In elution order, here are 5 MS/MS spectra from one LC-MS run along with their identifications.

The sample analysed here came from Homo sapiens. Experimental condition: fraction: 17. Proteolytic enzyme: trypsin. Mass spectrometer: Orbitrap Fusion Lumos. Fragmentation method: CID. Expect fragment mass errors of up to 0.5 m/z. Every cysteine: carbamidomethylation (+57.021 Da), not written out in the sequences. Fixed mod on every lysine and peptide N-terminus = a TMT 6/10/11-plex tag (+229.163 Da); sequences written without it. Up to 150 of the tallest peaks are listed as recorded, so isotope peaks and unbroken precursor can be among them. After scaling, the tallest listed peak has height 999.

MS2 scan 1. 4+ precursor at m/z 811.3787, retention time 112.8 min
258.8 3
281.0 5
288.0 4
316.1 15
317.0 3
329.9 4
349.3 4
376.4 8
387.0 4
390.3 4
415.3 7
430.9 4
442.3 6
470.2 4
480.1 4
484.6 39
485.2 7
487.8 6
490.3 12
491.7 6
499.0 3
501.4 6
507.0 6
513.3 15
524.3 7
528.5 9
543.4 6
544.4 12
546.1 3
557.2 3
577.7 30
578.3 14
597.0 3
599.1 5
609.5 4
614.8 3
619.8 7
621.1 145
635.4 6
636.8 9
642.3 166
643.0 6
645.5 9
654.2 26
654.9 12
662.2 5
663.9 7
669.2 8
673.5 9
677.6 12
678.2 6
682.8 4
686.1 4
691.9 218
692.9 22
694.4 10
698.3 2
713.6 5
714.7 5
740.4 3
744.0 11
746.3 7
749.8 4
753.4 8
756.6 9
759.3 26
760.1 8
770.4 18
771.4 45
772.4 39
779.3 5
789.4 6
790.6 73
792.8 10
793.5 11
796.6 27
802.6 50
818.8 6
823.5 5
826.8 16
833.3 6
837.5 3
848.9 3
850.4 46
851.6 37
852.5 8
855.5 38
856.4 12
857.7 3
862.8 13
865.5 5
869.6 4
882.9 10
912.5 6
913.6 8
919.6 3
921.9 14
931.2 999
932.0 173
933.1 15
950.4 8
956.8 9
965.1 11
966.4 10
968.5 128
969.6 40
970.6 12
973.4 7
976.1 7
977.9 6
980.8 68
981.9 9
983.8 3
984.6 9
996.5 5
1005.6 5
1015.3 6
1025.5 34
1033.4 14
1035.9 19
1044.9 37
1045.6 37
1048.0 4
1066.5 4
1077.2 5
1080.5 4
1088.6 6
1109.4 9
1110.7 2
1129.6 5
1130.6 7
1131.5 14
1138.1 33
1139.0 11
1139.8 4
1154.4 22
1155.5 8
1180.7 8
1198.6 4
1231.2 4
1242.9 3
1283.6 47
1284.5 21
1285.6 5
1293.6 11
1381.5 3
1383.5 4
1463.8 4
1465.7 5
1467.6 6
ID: SYEDMIGEEVPSDQYYWAPLAQHER
Estimated probability: 90%
Precursor error: -0.3 ppm
Explained intensity: 60%
From protein: Catenin delta-1 (CTNND1, O60716)
Position in protein: 320-344
Species: Homo sapiens
Observed mass: 3241.486 Da
Peak annotations:
  850.4 y7
  931.2 y15++
  621.1 y15+++
  980.8 y16++
  654.2 y16+++
  1044.9 y17++
  1138.1 y19++
  759.3 y19+++
  855.5 b5
  968.5 b6
  1025.5 b7
  1154.4 b8
  1283.6 b9
  642.3 b9++
  691.9 b10++
  856.4 b5 isotope
  969.6 b6 isotope
  1155.5 b8 isotope
  1284.5 b9 isotope

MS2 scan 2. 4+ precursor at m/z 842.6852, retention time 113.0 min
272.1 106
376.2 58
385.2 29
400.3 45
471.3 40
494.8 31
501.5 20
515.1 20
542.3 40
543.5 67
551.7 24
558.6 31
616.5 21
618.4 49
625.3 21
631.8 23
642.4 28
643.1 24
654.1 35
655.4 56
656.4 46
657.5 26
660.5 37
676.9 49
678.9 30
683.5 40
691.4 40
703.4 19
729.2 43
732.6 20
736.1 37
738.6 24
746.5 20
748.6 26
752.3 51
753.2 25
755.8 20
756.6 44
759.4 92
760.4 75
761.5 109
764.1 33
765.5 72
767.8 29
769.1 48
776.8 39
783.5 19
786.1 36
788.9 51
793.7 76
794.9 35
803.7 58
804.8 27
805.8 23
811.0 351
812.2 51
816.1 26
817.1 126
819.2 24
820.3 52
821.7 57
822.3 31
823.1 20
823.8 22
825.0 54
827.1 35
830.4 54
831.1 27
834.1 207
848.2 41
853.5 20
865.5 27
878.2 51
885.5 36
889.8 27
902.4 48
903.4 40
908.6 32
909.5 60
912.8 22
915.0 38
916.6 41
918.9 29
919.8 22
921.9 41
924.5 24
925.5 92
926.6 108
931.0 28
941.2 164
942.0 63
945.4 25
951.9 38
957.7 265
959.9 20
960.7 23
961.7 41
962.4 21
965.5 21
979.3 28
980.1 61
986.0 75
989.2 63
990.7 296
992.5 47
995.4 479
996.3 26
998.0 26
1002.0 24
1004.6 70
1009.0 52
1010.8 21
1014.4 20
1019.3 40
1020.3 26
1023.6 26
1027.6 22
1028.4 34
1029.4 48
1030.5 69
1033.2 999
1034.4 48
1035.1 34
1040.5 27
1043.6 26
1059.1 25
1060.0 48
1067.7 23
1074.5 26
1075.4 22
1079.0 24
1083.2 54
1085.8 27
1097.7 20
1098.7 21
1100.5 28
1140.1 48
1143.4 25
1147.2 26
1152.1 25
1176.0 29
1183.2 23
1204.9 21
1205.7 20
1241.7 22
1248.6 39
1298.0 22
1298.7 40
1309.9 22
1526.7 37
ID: KVCAANFGDICSVVGQQATEEM[Oxidation]LLPR
Estimated probability: 99%
Precursor error: -0.7 ppm
Explained intensity: 14%
From protein: Serine/threonine-protein phosphatase 4 regulatory subunit 1 (PPP4R1, Q8TF05)
Position in protein: 231-256
Species: Homo sapiens
Observed mass: 3366.712 Da
Peak annotations:
  272.1 y2
  385.2 y3
  1004.6 y8
  941.2 b13++
  990.7 b14++
  995.4 b23+++

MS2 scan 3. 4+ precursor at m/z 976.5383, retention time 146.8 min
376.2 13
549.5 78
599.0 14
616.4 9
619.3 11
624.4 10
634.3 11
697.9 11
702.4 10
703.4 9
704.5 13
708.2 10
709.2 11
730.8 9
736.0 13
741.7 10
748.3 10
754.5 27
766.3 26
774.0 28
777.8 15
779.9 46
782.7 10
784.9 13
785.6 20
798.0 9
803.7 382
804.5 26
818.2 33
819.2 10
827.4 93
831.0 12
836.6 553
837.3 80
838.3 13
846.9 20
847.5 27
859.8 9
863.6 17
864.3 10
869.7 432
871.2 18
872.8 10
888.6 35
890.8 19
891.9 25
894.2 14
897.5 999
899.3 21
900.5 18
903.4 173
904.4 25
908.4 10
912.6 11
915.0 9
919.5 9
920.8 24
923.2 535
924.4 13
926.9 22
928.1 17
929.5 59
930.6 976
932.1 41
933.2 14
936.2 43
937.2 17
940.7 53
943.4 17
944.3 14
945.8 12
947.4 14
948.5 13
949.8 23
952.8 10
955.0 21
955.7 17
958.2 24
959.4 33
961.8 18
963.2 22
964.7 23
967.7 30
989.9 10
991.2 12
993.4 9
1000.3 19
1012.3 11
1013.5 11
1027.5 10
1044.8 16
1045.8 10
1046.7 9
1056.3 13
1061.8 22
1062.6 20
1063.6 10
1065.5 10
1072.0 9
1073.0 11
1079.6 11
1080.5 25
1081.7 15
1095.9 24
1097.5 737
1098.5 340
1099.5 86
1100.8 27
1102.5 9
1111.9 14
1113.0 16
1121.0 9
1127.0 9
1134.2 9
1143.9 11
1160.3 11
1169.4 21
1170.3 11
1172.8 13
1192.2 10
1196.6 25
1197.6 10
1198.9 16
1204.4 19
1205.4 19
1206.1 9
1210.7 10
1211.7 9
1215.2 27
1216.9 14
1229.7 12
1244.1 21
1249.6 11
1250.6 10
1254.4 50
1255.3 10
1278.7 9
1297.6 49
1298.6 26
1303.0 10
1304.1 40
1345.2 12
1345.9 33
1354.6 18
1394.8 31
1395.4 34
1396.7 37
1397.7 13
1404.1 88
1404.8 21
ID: MKEIAEAYLGKTVTNAVVTVPAYFNDSQR
Estimated probability: 99%
Precursor error: +0.5 ppm
Explained intensity: 40%
From protein: Heat shock cognate 71 kDa protein (HSPA8, P11142)
Position in protein: 127-155
Species: Homo sapiens
Observed mass: 3902.124 Da
Peak annotations:
  766.3 y6
  929.5 y7
  1097.5 y9
  1196.6 y10
  1297.6 y11
  1396.7 y12
  847.5 b3
  1394.8 b8
  754.5 b9++
  1169.4 b15++
  803.7 b16+++
  1254.4 b17++
  836.6 b17+++
  1304.1 b18++
  869.7 b18+++
  903.4 b19+++
  1404.1 b20++
  1080.5 y9-NH3
  1098.5 y9 isotope
  1197.6 y10 isotope
  1298.6 y11 isotope
  1397.7 y12 isotope

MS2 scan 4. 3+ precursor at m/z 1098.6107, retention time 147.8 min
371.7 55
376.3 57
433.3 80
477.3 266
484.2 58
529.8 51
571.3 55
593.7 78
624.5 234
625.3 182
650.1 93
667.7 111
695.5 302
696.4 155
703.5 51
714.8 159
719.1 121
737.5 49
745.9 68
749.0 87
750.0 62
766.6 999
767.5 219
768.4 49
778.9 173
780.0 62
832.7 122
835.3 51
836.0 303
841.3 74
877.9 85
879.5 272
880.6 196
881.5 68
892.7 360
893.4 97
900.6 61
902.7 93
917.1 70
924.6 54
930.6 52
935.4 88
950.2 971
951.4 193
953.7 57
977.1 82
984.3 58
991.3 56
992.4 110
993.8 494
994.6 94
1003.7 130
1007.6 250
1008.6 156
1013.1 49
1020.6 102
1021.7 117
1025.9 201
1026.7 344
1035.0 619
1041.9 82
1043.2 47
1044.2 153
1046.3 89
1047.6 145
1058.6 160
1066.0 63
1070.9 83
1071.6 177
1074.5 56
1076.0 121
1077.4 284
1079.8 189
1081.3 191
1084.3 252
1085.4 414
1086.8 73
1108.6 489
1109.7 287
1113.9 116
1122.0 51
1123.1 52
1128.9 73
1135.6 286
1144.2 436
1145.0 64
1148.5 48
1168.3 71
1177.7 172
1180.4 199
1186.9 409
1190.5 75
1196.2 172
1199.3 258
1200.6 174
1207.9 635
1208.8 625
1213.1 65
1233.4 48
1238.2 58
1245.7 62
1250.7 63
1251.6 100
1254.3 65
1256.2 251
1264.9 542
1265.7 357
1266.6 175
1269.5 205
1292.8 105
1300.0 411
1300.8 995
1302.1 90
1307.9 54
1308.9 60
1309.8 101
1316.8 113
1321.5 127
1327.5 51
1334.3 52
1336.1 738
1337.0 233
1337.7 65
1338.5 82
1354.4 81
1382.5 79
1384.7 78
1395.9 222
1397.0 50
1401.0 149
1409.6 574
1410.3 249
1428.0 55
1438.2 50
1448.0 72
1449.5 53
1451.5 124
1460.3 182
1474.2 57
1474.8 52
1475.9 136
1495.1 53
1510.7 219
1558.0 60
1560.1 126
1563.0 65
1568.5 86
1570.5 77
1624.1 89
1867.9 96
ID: DKEVQQLQENLDSTVTQLAAFTK
Estimated probability: 99%
Precursor error: -0.6 ppm
Explained intensity: 48%
From protein: Golgin subfamily B member 1 (GOLGB1, Q14789)
Position in protein: 2170-2192
Species: Homo sapiens
Observed mass: 3292.810 Da
Peak annotations:
  376.3 y1
  477.3 y2
  624.5 y3
  695.5 y4
  766.6 y5
  879.5 y6
  1007.6 y7
  1108.6 y8
  1207.9 y9
  1308.9 y10
  1395.9 y11
  1510.7 y12
  1624.1 y13
  930.6 b4
  1058.6 b5
  529.8 b5++
  1186.9 b6
  1428.0 b8
  714.8 b8++
  778.9 b9++
  836.0 b10++
  892.7 b11++
  950.2 b12++
  993.8 b13++
  1044.2 b14++
  1144.2 b16++
  1264.9 b18++
  1336.1 b20++
  1409.6 b21++
  1460.3 b22++
  1035.0 b14-H2O++
  1199.3 b17-H2O++
  902.7 a4
  1300.0 b7 or b19++
  696.4 y4 isotope
  767.5 y5 isotope
  880.6 y6 isotope
  1008.6 y7 isotope
  1109.7 y8 isotope
  1397.0 y11 isotope

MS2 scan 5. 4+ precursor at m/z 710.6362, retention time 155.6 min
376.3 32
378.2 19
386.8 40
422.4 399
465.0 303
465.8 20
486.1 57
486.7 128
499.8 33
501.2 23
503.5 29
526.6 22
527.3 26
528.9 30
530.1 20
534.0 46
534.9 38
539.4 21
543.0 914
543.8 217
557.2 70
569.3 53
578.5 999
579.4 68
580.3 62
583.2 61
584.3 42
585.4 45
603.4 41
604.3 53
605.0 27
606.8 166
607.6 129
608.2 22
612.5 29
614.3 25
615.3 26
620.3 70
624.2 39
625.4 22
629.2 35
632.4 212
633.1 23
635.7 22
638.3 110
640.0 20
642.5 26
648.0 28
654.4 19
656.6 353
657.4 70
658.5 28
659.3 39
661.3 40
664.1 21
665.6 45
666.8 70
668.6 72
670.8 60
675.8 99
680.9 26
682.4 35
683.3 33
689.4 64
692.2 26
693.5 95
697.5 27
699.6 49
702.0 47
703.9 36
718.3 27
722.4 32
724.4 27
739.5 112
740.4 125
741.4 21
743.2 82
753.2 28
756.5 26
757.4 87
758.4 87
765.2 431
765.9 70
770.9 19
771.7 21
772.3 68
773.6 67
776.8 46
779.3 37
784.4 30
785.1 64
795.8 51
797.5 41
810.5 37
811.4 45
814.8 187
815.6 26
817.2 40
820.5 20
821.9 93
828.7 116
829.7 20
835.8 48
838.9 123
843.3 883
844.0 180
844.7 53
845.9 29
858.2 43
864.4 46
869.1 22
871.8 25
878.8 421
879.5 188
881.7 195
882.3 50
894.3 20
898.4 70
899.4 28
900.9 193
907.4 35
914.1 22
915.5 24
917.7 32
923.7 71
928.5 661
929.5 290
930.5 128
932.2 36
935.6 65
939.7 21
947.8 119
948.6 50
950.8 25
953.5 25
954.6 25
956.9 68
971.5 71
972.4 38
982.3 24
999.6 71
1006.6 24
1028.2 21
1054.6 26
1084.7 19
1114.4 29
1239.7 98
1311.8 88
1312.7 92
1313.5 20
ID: GGGEELAQLAGVPFLGSVPLDPALM[Oxidation]R
Estimated probability: 90%
Precursor error: +0.2 ppm
Explained intensity: 47%
From protein: Cytosolic Fe-S cluster assembly factor NUBP2 (NUBP2, Q9Y5Y2)
Position in protein: 209-234
Species: Homo sapiens
Observed mass: 2838.516 Da
Peak annotations:
  603.4 y5
  718.3 y6
  928.5 y8
  465.0 y8++
  765.2 y14++
  814.8 y15++
  878.8 y17++
  659.3 b5
  772.3 b6
  422.4 b7++
  971.5 b8
  543.0 b9++
  578.5 b10++
  1311.8 b12
  656.6 b12++
  1239.7 y24-H2O++
  843.3 b7 or y16++
  929.5 y8 isotope
  972.4 b8 isotope